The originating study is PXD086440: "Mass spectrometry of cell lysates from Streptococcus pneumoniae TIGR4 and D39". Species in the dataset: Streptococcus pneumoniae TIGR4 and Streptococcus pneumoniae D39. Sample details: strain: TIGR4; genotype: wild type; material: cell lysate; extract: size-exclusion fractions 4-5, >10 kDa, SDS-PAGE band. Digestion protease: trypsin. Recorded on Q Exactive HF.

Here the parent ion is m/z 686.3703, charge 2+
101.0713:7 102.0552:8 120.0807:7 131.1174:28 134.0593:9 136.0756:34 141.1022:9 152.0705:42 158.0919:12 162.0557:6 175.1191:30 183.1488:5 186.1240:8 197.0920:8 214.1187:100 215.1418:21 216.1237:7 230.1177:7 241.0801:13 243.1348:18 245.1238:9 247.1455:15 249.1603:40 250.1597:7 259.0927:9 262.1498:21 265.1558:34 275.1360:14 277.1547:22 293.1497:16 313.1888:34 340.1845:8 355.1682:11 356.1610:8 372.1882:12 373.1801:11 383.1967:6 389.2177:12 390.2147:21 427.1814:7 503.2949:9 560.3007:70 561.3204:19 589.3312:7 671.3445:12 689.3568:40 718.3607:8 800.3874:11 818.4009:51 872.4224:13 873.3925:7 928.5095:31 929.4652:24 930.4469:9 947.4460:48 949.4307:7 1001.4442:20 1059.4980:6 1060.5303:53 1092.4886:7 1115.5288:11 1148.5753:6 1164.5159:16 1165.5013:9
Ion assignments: y3+ +NQK at 389.22; y5+ +SI at 589.33; y6+ +E at 718.36; y8+ +PL at 928.51; b2+ +VN at 214.12; b3+ +V at 313.19; y3-NH3+ at 372.19; b2-NH3+ at 197.09; a2+ at 186.12; Q immonium at 101.07; E immonium at 102.06
Best candidate: VNVMPLESINQK (prob. 99%)
Modifications: none; Formula: C59H102N16O19S; Theoretical neutral mass: 1370.7228 Da; Mass error: +2.4 ppm; Intensity explained: 20%; Bond coverage: 6 of 11; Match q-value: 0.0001; Species: Streptococcus pneumoniae; Order not shown by the fragments: V1-N2, P5-L6, S8-I9, N10-K12